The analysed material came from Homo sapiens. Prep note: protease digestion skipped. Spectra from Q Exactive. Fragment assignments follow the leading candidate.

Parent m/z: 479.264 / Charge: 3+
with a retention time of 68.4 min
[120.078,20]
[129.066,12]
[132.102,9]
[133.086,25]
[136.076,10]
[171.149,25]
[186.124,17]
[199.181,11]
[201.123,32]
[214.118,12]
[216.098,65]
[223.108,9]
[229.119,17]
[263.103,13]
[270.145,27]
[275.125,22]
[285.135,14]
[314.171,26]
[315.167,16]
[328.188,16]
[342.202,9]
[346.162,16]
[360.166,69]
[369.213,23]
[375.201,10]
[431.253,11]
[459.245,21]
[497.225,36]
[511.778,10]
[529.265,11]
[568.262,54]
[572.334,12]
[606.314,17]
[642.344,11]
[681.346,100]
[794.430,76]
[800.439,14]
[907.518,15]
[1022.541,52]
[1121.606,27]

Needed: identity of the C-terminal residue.
The residue is glycine (G).

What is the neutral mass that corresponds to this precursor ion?
That works out to 1434.770 Da: (m/z − 1.00728) × 3.

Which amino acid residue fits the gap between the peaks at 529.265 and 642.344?
That is a gap of 113.079, so it matches leucine or isoleucine (L/I) (residue mass 113.084).

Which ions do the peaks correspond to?
223.11 y2 | 360.17 y3 | 497.23 y4 | 568.26 y5 | 681.35 y6 | 794.43 y7 | 907.52 y8 | 1022.54 y9 | 511.78 y9 2+ | 1121.61 y10 | 216.10 b2 | 315.17 b3 | 529.27 b5 | 642.34 b6 | 186.12 internal NV-CO | 201.12 internal DI-CO | 214.12 internal NV | 229.12 internal DI | 275.13 internal HH | 285.14 internal HF | 314.17 internal VVD | 328.19 internal VDI | 342.20 internal DII | 346.16 internal AHH | 459.25 internal LAHH

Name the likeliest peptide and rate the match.
1. TNVVDIILAHHFG | 99%

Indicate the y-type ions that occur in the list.
y2, y3, y4, y5, y6, y7, y8, y9 and y10.